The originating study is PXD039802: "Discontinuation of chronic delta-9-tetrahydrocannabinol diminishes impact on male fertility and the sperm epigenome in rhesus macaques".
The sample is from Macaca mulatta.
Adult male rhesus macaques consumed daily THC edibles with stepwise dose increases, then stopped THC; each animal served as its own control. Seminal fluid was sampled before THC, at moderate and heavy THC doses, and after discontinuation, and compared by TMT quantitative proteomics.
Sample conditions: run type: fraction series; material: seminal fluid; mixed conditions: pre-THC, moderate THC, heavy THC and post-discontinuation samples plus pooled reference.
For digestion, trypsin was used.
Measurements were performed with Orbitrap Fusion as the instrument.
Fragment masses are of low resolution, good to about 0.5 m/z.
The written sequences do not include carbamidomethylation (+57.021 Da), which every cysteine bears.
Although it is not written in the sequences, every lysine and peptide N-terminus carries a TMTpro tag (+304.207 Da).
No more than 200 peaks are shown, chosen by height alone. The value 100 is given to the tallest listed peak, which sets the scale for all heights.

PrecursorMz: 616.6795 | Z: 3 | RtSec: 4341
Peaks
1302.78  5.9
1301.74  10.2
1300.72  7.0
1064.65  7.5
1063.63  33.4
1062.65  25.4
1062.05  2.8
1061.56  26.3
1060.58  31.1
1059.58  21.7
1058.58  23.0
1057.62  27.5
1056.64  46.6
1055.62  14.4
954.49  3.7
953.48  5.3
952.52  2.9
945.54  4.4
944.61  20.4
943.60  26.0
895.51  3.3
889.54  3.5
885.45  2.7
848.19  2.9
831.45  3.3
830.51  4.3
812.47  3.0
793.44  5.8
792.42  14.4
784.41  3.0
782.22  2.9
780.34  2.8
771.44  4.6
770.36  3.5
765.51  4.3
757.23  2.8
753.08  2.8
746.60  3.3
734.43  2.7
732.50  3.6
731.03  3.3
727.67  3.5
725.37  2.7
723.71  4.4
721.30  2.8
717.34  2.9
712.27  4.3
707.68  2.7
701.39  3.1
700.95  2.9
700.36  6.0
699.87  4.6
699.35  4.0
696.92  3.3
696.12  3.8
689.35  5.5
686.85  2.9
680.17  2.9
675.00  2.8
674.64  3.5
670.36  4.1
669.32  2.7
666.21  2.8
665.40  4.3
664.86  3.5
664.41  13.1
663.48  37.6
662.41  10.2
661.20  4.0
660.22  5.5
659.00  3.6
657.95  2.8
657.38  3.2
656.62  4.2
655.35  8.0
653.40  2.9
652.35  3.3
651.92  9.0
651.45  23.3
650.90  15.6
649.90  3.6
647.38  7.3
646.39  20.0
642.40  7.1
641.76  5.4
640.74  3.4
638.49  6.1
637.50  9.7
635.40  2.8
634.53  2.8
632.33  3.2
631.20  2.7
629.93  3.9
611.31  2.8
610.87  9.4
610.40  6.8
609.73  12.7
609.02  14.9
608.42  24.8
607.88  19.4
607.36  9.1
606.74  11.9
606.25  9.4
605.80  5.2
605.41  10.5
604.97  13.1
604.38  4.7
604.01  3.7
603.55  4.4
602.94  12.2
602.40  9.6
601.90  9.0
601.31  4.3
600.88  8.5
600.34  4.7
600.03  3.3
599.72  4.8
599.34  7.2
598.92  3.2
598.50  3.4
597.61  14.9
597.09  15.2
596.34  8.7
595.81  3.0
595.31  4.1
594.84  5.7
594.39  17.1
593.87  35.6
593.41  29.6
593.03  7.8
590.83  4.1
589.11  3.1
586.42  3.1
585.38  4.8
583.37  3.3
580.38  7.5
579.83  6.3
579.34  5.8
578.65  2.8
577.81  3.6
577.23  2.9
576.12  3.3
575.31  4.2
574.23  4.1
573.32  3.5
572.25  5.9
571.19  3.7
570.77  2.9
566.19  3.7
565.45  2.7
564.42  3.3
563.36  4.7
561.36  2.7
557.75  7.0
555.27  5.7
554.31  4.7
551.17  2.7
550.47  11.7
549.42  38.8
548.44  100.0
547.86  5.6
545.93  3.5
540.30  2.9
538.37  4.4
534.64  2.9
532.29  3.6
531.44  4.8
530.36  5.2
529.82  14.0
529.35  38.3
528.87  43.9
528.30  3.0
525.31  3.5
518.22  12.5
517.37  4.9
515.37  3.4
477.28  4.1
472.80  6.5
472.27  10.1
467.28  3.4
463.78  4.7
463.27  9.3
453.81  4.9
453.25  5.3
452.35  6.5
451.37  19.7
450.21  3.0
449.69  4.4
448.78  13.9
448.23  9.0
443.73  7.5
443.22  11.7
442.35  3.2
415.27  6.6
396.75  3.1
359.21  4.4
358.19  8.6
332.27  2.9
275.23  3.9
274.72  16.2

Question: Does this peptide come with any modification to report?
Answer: No modifications to list.

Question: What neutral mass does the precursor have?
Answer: The neutral mass is 1847.017 Da, from (m/z − 1.00728) × 3.

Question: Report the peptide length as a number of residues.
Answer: Peptide length = 11 residues.

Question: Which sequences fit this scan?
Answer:
1. PEDPSLLEDPK, probability 0.99

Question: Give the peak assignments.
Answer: [(274.72, "y_2(2+)"), (451.37, "y_1"), (452.35, "y_1 isotope"), (463.27, "b_6-H2O(2+)"), (472.27, "b_6(2+)"), (528.87, "b_7(2+)"), (548.44, "y_2"), (549.42, "y_2 isotope"), (601.90, "y_8(2+)"), (646.39, "b_3"), (647.38, "b_3 isotope"), (663.48, "y_3"), (664.41, "y_3 isotope"), (792.42, "y_4"), (793.44, "y_4 isotope"), (830.51, "b_5"), (943.60, "b_6"), (1056.64, "b_7"), (1057.62, "b_7 isotope")]